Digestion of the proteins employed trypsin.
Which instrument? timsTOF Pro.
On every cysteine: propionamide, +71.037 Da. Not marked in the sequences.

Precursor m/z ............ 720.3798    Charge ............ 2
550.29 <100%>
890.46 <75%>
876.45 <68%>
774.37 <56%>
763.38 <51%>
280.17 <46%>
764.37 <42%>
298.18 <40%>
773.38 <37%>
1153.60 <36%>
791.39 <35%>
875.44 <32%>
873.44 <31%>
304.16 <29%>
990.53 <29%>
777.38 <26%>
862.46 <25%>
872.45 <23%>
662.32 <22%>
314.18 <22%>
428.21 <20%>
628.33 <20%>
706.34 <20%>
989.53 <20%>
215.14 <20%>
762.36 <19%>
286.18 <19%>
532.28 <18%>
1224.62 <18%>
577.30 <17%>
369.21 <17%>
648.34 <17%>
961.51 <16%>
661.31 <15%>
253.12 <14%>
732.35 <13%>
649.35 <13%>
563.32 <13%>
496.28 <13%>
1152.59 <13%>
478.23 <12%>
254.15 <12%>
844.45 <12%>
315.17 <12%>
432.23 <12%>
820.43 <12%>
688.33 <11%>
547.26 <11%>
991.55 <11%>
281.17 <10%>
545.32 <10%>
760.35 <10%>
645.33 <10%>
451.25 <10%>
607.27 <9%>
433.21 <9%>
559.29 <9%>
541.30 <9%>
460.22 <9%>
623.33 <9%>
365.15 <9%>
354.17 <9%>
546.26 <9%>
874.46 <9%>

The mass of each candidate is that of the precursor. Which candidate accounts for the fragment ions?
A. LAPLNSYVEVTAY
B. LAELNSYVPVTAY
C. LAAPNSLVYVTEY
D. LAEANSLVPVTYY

It's B: LAELNSYVPVTAY. A count of matched b and y ions gives 2 for A, 9 for B, 1 for C and 1 for D.

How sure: very strong
Fragment assignments:
y2 253.12
y3 354.17
y5 550.29
y6 649.35
b3 314.18
b5 541.30
b6 628.33
b7 791.39
b8 890.46
y5-H2O 532.28
b7-H2O 773.38
b7-NH3 774.37
b8-H2O 872.45
b8-NH3 873.44
a3 286.18
a8 862.46
internal PVT-H2O 280.17
internal PVT 298.18
internal LNS 315.17
internal NSY 365.15
internal PVTA 369.21
internal AELN 428.21
internal LNSY 478.23